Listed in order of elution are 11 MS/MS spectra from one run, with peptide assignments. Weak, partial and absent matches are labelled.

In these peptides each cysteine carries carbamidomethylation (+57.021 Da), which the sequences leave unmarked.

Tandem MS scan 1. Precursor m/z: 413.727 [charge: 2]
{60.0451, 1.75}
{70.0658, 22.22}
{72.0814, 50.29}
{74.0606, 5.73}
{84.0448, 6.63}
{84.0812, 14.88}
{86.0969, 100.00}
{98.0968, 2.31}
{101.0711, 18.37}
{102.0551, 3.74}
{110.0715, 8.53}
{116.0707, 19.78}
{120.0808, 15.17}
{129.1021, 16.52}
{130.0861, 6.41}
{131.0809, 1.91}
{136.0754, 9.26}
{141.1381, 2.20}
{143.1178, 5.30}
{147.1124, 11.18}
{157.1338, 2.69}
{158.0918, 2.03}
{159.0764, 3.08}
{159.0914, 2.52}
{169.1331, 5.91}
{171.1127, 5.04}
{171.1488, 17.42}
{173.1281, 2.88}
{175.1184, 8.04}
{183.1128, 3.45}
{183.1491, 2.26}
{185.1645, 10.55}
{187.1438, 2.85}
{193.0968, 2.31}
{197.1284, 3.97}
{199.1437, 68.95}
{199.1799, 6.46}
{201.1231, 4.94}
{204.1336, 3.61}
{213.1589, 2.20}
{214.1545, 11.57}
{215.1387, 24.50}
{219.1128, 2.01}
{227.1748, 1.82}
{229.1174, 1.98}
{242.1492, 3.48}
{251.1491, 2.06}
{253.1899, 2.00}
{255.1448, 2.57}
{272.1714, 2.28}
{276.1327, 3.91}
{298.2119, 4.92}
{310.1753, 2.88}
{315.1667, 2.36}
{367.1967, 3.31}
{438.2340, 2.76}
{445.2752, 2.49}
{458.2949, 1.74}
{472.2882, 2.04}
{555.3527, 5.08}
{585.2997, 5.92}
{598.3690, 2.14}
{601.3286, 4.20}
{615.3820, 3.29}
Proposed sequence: no peptide assigned

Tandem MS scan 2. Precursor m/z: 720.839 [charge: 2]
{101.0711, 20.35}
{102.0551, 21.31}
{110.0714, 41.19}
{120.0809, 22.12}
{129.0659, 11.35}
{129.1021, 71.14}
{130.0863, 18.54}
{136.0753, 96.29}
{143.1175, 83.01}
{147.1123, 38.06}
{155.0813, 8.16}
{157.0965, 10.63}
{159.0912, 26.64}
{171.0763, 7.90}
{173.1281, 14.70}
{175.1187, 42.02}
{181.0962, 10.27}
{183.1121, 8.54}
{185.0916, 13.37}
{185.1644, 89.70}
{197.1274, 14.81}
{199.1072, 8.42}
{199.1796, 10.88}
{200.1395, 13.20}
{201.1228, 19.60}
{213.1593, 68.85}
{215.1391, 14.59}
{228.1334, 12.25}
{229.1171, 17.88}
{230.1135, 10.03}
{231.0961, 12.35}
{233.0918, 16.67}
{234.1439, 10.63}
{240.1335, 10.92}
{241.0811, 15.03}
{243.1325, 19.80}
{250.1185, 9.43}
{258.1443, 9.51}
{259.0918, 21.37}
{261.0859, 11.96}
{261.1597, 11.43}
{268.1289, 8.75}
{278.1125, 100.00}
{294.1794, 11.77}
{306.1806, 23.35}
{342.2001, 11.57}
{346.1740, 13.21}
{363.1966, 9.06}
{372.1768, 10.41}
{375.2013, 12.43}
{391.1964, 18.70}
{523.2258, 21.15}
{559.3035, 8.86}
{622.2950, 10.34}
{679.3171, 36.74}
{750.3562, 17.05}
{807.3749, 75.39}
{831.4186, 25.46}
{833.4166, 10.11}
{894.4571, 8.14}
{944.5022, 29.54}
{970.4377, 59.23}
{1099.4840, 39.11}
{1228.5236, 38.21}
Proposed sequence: VLEEYGAGVCSTR
Certainty: probable, 90%
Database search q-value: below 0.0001
Organism: Homo sapiens
Order not fixed by the main ion series: V1-L2, S11-T12
Explained peaks: E immonium = 102.0551 | Y immonium = 136.0753 | y1 = 175.1187 | a2 = 185.1644 | b2 = 213.1593 | internal AGV = 228.1334 | b3 = 342.2001 | y3-NH3 = 346.1740 | y3 = 363.1966 | internal LEE = 372.1768 | y4 = 523.2258 | y5 = 622.2950 | y6 = 679.3171 | y7 = 750.3562 | y8 = 807.3749 | y9 = 970.4377 | y10 = 1099.4840 | y11 = 1228.5236

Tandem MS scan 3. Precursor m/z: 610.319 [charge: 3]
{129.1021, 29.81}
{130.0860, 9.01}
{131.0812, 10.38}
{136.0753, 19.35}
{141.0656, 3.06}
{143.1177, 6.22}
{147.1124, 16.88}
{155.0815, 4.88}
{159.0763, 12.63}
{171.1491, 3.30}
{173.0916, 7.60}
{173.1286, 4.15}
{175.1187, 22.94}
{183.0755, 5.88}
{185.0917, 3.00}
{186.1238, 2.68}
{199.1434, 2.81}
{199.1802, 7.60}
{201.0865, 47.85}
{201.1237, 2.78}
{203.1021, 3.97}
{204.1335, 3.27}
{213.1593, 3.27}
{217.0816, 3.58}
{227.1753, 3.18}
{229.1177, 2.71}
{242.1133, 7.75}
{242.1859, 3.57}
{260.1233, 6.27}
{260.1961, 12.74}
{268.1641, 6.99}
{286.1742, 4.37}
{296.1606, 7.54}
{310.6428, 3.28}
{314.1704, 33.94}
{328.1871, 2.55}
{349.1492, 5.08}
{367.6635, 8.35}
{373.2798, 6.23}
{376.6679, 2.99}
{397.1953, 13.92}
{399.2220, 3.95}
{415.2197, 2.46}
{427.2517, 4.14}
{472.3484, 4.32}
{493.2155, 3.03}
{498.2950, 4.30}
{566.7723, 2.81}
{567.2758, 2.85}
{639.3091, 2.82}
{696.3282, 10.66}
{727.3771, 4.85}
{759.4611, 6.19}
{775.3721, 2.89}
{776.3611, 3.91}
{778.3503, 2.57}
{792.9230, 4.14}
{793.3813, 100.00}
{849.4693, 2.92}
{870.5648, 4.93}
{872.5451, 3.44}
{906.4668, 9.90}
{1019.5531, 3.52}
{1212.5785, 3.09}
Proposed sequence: no peptide assigned

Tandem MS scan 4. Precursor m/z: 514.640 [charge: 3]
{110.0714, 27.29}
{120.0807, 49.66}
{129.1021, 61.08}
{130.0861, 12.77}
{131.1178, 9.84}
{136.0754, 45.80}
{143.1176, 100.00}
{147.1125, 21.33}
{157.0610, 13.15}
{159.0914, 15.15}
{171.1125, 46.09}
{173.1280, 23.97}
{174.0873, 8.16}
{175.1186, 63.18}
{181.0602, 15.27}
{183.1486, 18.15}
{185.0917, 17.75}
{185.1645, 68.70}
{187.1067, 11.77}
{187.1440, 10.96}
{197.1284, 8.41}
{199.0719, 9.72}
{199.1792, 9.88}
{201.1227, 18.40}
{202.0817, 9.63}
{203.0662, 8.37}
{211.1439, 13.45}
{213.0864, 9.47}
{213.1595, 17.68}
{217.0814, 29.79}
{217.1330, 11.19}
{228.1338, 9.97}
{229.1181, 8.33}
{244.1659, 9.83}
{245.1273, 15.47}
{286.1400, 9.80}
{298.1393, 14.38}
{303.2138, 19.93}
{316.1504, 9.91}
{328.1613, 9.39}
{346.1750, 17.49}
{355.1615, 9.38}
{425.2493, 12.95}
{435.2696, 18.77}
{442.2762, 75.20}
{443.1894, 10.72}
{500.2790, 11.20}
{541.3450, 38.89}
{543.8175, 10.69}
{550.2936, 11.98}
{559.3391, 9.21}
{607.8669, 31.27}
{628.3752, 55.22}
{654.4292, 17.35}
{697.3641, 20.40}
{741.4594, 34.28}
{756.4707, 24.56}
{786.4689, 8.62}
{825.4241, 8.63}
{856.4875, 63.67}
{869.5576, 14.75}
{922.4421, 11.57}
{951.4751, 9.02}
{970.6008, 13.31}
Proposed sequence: VLDPFTIKPLDRK
Certainty: confident, 99%
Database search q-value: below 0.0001
Organism: Homo sapiens
Order not fixed by the main ion series: V1-L2, P9-D11
Explained peaks: F immonium = 120.0807 | y1-H2O = 129.1021 | y1-NH3 = 130.0861 | y1 = 147.1125 | a2 = 185.1645 | b2 = 213.1595 | y2 = 303.2138 | internal PFT = 346.1750 | y9^2 = 559.3391 | y10^2 = 607.8669 | y5 = 628.3752 | y6 = 756.4707 | y7 = 869.5576 | y8 = 970.6008

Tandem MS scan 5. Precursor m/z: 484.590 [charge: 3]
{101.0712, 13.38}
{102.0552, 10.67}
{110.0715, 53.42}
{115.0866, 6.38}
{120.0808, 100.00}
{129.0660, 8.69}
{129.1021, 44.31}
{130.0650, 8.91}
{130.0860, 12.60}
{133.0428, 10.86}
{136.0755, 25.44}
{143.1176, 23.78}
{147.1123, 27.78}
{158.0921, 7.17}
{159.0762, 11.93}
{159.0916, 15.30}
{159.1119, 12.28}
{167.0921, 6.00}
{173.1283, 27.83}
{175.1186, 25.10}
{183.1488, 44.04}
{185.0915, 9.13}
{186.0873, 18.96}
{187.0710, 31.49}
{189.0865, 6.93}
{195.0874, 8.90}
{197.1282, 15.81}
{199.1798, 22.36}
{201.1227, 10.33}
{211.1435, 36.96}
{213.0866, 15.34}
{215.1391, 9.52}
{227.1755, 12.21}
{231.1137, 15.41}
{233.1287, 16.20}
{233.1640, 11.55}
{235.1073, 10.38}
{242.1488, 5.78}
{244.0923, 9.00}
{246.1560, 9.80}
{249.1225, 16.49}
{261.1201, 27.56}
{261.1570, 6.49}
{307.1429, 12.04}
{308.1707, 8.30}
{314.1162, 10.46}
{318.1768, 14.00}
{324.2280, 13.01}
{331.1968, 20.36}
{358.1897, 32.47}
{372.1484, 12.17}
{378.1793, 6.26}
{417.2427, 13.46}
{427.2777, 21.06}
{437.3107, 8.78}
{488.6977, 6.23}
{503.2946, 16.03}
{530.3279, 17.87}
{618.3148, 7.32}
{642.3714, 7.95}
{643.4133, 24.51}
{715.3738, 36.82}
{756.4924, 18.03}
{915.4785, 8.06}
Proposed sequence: EFLFSLPDKEAR
Certainty: confident, 99%
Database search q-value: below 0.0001
Organism: Homo sapiens
Order not fixed by the main ion series: E1-F4, S5-L6, K9-E10
Explained peaks: a1 = 102.0552 | F immonium = 120.0808 | y1-NH3 = 158.0921 | y1 = 175.1186 | y2 = 246.1560 | a2 = 249.1225 | y6^2 = 358.1897 | y4 = 503.2946 | y5 = 618.3148 | y6 = 715.3738 | y8 = 915.4785

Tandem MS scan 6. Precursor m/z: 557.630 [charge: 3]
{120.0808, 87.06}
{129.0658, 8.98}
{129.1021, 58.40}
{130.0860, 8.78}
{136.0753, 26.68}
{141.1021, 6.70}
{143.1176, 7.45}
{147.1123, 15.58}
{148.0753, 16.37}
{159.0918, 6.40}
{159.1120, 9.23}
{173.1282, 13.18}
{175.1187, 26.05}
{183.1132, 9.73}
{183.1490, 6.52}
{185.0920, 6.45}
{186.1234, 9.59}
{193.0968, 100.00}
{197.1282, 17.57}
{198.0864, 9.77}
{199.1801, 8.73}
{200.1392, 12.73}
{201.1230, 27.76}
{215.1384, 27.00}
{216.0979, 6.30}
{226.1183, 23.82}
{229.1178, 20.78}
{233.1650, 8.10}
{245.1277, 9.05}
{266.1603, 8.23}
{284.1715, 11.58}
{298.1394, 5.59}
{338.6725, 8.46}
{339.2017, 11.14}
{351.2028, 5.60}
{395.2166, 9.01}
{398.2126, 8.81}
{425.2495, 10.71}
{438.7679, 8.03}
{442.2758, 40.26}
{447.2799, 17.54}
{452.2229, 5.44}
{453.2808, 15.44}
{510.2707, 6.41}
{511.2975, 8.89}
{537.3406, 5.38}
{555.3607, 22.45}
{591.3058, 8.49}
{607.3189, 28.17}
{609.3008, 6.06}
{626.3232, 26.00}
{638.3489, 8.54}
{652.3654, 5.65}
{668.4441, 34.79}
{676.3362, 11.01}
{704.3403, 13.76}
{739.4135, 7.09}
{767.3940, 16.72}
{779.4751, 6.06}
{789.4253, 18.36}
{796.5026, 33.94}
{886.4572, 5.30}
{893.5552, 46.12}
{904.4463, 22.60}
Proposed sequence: EIAKLDDFLDLNHK
Certainty: confident, 99%
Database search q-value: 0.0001
Organism: Homo sapiens
Order not fixed by the main ion series: E1-F8
Explained peaks: F immonium = 120.0808 | y1-H2O = 129.1021 | y1-NH3 = 130.0860 | y1 = 147.1123 | a2 = 215.1384 | y2-H2O = 266.1603 | y2 = 284.1715 | y3 = 398.2126 | y4 = 511.2975 | b5-H2O = 537.3406 | y5-NH3 = 609.3008 | y5 = 626.3232 | b6-H2O = 652.3654 | y6 = 739.4135 | b7-H2O = 767.3940

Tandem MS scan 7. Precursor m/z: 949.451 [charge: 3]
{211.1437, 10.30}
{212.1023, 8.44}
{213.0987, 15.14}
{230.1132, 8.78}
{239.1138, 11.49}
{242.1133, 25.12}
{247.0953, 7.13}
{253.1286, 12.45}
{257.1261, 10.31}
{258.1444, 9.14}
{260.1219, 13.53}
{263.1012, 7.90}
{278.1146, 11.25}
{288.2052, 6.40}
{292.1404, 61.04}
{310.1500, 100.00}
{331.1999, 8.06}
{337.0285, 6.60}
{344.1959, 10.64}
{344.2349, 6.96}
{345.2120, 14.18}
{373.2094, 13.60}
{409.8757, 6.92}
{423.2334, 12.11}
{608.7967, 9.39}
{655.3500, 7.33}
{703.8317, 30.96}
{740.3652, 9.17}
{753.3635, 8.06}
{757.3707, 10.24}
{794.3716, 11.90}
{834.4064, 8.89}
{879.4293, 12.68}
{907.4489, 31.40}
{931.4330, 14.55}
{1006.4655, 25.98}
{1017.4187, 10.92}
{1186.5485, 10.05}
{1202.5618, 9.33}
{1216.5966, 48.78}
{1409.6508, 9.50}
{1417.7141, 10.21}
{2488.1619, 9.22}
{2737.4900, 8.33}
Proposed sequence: unassigned

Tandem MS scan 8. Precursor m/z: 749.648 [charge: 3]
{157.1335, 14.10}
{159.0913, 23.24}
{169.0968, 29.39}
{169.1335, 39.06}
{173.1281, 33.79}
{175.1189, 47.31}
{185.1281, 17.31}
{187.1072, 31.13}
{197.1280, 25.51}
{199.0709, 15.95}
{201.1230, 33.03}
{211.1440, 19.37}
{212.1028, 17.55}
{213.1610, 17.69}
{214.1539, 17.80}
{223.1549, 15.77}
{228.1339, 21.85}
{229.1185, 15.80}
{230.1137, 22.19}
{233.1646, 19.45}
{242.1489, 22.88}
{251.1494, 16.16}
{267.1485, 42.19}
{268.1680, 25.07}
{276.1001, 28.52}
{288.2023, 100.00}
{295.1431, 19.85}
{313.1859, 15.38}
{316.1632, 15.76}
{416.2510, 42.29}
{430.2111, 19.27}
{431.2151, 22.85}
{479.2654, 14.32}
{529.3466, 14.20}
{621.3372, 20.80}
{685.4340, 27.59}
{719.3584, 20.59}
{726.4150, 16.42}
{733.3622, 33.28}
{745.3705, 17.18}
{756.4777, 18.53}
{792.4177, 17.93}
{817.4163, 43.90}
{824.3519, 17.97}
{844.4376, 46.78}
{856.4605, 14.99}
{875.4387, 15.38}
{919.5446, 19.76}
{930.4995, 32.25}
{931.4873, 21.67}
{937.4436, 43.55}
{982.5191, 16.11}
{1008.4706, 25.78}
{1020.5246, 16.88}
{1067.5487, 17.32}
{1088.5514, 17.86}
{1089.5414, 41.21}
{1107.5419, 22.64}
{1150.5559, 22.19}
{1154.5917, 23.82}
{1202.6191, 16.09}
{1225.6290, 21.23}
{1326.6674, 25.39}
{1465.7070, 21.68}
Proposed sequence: not identified

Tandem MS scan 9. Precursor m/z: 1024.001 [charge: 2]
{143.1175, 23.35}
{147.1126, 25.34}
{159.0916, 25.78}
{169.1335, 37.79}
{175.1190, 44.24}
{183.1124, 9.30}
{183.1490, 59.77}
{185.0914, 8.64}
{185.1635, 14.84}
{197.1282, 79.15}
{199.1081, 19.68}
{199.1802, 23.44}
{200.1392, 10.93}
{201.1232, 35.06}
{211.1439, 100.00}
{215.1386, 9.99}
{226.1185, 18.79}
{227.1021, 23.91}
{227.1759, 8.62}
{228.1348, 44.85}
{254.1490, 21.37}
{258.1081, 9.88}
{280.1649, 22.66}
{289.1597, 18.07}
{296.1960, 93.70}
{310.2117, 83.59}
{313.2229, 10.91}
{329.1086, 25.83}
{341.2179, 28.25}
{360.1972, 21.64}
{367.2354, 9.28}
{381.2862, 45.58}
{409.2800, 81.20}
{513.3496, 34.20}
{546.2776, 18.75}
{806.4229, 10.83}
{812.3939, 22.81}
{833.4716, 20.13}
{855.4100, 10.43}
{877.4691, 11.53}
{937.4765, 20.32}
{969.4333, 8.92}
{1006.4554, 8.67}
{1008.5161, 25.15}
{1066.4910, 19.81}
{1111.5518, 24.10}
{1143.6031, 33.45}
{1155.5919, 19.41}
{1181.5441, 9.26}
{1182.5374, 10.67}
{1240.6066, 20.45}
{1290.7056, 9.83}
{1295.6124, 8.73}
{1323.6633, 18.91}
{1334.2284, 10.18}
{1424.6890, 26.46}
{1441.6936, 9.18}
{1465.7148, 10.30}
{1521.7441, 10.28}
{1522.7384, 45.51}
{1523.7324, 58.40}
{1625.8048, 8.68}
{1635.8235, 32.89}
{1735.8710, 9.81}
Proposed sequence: LSASSLTM(ox)ESFAFLWAGGR
Certainty: confident, 99%
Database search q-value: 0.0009
Organism: Homo sapiens
Order not fixed by the main ion series: L1-S2, A3-M8, S10-F11, F13-L14
Explained peaks: W immonium = 159.0916 | y1 = 175.1190 | b2-H2O = 183.1124 | b2 = 201.1232 | b3-H2O = 254.1490 | y3 = 289.1597 | y4 = 360.1972 | y5 = 546.2776 | y7 = 806.4229 | y8 = 877.4691 | y10 = 1111.5518 | y11 = 1240.6066 | y13-CH4SO = 1424.6890

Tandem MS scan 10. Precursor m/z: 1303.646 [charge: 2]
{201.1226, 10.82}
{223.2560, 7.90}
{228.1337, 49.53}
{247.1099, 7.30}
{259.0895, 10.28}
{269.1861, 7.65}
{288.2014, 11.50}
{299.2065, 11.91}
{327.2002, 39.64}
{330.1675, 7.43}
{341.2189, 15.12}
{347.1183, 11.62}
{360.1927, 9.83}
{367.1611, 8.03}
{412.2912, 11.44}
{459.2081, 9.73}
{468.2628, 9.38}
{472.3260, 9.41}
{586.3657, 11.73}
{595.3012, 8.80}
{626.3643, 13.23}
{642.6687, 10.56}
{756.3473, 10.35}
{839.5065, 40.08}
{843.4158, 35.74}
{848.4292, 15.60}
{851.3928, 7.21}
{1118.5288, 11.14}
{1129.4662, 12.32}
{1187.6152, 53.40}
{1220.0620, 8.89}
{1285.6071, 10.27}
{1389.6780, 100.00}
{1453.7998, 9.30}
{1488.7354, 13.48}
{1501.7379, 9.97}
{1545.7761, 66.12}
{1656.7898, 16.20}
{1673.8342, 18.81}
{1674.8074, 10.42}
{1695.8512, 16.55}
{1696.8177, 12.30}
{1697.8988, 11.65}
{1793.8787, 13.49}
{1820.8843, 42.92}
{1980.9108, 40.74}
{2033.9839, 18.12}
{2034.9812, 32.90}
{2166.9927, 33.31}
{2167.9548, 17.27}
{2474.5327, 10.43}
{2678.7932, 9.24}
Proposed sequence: GGLVLWCFQGVSDSCTGPVNALIR
Certainty: confident, 99%
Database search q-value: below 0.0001
Organism: Homo sapiens
Order not fixed by the main ion series: G1-L3, S12-D13, S14-T16, G17-V19, A21-L22, I23-R24
Explained peaks: b3 = 228.1337 | y2 = 288.2014 | a4 = 299.2065 | b4 = 327.2002 | internal WC = 347.1183 | y4 = 472.3260 | y5 = 586.3657 | b6 = 626.3643 | y8 = 839.5065 | b10 = 1118.5288 | y11 = 1187.6152 | y12-NH3 = 1285.6071 | y13 = 1389.6780 | y14 = 1488.7354 | y15 = 1545.7761 | y16-NH3 = 1656.7898 | y16 = 1673.8342 | y17 = 1820.8843 | y18 = 1980.9108 | y19 = 2166.9927

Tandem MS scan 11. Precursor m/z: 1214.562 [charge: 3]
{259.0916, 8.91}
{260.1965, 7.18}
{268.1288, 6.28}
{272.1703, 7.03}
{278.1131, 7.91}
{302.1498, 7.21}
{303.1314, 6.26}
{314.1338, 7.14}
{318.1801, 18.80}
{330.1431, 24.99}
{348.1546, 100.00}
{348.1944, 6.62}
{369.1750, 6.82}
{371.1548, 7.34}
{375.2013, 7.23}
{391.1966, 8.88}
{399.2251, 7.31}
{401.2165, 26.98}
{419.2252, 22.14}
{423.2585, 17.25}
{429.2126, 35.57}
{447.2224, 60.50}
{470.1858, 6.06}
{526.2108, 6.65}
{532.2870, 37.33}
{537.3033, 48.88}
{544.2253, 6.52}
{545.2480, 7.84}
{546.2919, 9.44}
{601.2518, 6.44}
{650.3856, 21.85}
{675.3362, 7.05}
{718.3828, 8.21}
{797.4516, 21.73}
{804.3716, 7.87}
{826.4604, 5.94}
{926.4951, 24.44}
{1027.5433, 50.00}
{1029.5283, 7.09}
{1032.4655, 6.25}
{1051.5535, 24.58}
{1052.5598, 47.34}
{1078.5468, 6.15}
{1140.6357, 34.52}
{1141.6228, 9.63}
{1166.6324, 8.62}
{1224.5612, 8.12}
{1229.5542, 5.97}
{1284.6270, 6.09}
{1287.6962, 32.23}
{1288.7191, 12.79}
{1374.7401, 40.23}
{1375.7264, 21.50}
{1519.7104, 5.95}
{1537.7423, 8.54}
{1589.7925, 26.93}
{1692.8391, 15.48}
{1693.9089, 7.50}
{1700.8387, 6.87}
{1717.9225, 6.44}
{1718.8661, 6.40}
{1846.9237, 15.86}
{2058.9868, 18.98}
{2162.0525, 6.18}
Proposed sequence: unassigned

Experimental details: The sample was sourced from Homo sapiens. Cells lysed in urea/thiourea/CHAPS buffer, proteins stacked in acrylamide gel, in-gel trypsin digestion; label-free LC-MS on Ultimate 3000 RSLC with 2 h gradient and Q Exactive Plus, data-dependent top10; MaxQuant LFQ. Sample conditions: strain: UM-UC-3; material: cultured cells; genotype: HDAC5 overexpression (lentiviral); health: urothelial carcinoma; medium: DMEM GlutaMAX with 10% fetal calf serum. The sample was digested using trypsin. Fragmentation by HCD.